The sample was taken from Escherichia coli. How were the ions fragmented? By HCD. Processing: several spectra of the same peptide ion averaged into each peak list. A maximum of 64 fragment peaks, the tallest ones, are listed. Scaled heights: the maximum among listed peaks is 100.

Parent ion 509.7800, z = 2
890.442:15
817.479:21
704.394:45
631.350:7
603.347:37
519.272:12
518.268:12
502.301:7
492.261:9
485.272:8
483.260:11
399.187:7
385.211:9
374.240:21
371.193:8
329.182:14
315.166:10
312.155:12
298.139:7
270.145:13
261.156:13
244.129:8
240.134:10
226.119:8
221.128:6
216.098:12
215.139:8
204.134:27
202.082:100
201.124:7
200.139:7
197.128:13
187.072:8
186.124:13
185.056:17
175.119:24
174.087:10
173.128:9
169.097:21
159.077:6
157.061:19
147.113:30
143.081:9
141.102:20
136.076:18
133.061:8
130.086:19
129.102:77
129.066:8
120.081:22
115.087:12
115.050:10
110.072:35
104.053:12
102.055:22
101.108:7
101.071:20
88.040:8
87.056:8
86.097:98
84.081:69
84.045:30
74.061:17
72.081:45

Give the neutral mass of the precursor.
The value is 1017.545 Da, the product of (m/z − 1.00728) and 2.

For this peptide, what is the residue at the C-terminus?
The residue is lysine (K).

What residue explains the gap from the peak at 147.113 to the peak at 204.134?
The gap comes to 57.021. The residue that fits is glycine (G), residue mass 57.021.

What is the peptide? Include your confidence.
SNLTTQGLGK, very strong

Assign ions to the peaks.
74.061 (imm T), 84.045 (imm Q-NH3), 84.081 (imm K-NH3), 86.097 (imm L/I), 87.056 (imm N), 101.071 (imm Q), 101.108 (imm K), 129.102 (y1-H2O), 130.086 (y1-NH3), 147.113 (y1), 174.087 (a2), 185.056 (b2-NH3), 186.124 (y2-H2O), 202.082 (b2), 204.134 (y2), 298.139 (b3-NH3), 315.166 (b3), 329.182 (NLT internal), 374.240 (y4), 399.187 (b4-NH3), 485.272 (y5-NH3), 502.301 (y5), 603.347 (y6), 704.394 (y7), 817.479 (y8)

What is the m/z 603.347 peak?
m/z 603.347 is identified as y6, representing the last 6 residues (TQGLGK), charge 1+.